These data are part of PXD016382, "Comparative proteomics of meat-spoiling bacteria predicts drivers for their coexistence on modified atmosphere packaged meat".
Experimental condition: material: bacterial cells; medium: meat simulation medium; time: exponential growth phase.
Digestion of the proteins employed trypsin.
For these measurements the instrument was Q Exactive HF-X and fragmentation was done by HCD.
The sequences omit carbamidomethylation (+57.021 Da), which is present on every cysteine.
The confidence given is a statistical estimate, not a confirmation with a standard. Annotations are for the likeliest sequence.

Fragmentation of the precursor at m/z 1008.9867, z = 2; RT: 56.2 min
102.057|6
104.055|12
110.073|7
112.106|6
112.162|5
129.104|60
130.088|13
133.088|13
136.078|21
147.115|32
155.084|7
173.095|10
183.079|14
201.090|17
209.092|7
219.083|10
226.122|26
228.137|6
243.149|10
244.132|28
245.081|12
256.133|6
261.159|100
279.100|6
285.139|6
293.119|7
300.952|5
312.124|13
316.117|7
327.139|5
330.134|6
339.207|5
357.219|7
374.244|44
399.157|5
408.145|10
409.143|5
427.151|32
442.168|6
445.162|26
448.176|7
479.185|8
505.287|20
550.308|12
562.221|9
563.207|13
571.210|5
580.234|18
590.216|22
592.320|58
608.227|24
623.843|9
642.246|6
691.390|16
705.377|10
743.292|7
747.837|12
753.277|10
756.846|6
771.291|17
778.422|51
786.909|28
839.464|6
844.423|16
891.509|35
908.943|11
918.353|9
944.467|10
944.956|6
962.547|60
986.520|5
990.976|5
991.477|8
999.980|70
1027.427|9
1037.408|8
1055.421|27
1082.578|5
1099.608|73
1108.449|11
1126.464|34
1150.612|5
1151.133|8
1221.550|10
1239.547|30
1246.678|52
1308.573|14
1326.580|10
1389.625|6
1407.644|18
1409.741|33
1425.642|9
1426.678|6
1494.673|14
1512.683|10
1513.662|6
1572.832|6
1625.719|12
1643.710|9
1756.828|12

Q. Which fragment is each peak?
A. 102.06 is a1 | 104.06 is immonium M | 110.07 is immonium H | 129.10 is y1-H2O | 130.09 is y1-NH3 | 136.08 is immonium Y | 147.12 is y1 | 173.10 is a2 | 183.08 is b2-H2O | 201.09 is b2 | 219.08 is int. SM | 228.14 is int. LN | 243.15 is y2-H2O | 244.13 is y2-NH3 | 245.08 is int. ED | 261.16 is y2 | 279.10 is int. DY | 285.14 is int. FH | 312.12 is b3-H2O | 316.12 is int. AED | 327.14 is int. YY | 330.13 is b3 | 357.22 is y3-NH3 | 374.24 is y3 | 408.15 is int. EDY | 427.15 is b4-H2O | 442.17 is int. DYY | 445.16 is b4 | 479.19 is int. AEDY | 505.29 is y4 | 550.31 is y10^2 | 571.21 is int. EDYY | 580.23 is a5 | 590.22 is b5-H2O | 592.32 is y5 | 608.23 is b5 | 623.84 is y11^2 | 691.39 is y6 | 705.38 is y12^2 | 747.84 is b13-H2O^2 | 753.28 is b6-H2O | 756.85 is b13^2 | 771.29 is b6 | 778.42 is y7 | 786.91 is y13^2 | 844.42 is y14^2 | 891.51 is y8 | 908.94 is y15^2 | 944.47 is y16^2 | 962.55 is y9 | 999.98 is precursor-H2O^2 | 1027.43 is a8 | 1037.41 is b8-H2O | 1055.42 is b8 | 1082.58 is y10-NH3 | 1099.61 is y10 | 1108.45 is b9-H2O | 1126.46 is b9 | 1239.55 is b10 | 1246.68 is y11 | 1308.57 is b11-H2O | 1326.58 is b11 | 1407.64 is b12-H2O | 1409.74 is y12 | 1425.64 is b12 | 1494.67 is b13-H2O | 1512.68 is b13 | 1625.72 is b14-H2O

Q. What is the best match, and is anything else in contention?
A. EAEDYYFHALSVSMLNK
Estimated confidence: 0.99

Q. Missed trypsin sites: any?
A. No missed sites.

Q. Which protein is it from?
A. Helix-turn-helix transcriptional regulator (RAK27_03760, A0AAW9JW89, Carnobacterium maltaromaticum), residues 257 to 273.

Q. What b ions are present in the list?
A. b2, b3, b4, b5, b6, b8, b9, b10, b11, b12 and b13.